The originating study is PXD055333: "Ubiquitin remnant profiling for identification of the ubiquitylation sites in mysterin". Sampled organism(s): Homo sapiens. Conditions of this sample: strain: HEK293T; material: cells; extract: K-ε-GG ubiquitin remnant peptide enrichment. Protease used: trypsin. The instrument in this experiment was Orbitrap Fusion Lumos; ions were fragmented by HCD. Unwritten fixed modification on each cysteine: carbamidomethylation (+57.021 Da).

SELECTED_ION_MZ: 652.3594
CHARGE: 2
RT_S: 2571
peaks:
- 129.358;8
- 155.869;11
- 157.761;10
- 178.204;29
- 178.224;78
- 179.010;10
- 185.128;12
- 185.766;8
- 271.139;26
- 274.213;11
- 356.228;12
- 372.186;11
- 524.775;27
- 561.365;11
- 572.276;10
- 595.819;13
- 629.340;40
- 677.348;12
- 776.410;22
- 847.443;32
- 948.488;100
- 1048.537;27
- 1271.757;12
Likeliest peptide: LK[GG]TAFPQQTR
Est. probability: 99%
Close rivals: none
Calculated monoisotopic mass: 1302.7044 Da
Backbone bonds with an ion: 5 of 9
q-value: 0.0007
Annotated peaks: 629.340 is y5, 776.410 is y6, 847.443 is y7, 948.488 is y8, 595.819 is y9^2, 356.228 is b2